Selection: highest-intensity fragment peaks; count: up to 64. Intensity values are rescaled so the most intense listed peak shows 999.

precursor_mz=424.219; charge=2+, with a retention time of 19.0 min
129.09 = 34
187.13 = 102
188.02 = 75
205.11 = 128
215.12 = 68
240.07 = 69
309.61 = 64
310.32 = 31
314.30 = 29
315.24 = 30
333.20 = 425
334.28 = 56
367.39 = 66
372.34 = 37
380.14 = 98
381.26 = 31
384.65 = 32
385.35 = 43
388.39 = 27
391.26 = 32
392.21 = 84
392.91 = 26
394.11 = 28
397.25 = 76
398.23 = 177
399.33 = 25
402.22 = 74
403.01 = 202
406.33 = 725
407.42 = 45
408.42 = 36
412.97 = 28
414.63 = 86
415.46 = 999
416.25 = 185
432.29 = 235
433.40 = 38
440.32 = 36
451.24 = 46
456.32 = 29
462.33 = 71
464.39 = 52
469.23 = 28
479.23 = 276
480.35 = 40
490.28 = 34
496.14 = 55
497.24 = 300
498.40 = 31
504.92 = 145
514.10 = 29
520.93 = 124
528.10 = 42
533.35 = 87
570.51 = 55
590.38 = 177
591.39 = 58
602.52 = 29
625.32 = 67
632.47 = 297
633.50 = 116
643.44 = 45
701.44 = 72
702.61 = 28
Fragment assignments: 187.13 (y_1-H2O), 205.11 (y_1), 240.07 (b_2-H2O), 333.20 (y_2), 398.23 (b_4-H2O), 399.33 (b_4-H2O 13C), 415.46 (precursor-H2O 2+), 432.29 (y_3), 433.40 (y_3 13C), 497.24 (b_5-H2O), 498.40 (b_5-H2O 13C), 533.35 (y_4), 590.38 (y_5), 591.39 (y_5 13C), 625.32 (b_6-H2O), 643.44 (b_6), 701.44 (y_6-NH3), 702.61 (y_6-NH3 13C)
First choice: EQGTVKW, firm, 99%
Formula: C38H58N10O12
Share of listed intensity explained: 44%
Taxon: Bacillus subtilis
Neutral mass: 846.423 Da
Specificity: one end was not made by the enzyme
Order taken from the database: E1-Q2

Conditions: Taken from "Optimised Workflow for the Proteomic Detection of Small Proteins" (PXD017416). Derived from Bacillus subtilis subsp. subtilis str. 168. Sample conditions: strain: 168 trp+; material: cells (intracellular proteins); extract: Arg-C digest; method: LTQ Orbitrap Elite, CID. Ion dissociation was performed by CID. Expect fragment mass errors of up to 0.5 m/z.